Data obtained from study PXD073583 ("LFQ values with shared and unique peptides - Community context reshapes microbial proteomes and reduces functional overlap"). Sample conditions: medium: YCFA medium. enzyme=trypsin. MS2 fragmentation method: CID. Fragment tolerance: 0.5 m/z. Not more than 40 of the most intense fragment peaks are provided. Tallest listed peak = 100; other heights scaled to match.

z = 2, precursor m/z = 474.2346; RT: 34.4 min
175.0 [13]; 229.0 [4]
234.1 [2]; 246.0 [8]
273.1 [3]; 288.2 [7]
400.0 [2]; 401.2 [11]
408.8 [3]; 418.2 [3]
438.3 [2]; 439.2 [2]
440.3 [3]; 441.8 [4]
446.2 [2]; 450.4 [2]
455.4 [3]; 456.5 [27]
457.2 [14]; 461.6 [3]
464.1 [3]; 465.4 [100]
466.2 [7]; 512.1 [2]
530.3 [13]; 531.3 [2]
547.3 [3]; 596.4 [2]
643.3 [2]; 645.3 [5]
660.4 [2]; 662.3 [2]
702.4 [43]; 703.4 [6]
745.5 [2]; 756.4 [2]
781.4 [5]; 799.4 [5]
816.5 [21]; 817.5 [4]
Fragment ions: {"175.0": "y1 +R", "288.2": "y2 +L", "401.2": "y3 +I", "530.3": "y4 +E", "645.3": "y5 +D", "702.4": "y6 +G", "816.5": "y7 +N", "408.8": "y7²⁺", "246.0": "b2 +MN", "418.2": "b4 +GD", "547.3": "b5 +E", "660.4": "b6 +I", "799.4": "y7-NH3", "229.0": "b2-NH3", "400.0": "b4-H2O", "643.3": "b6-NH3", "465.4": "precursor-H2O²⁺", "531.3": "y4 13C", "703.4": "y6 13C", "817.5": "y7 13C"}
Likeliest peptide: MNGDEILR
Est. probability: 99%
PTMs: none; Formula: C38H66N12O14S; Share of listed intensity explained: 73%; Bond coverage: 7 of 7; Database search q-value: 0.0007; Protein: Serine protease Do (SAMN02745229_03004, A0A1M6AQZ5); Organism: Butyrivibrio fibrisolvens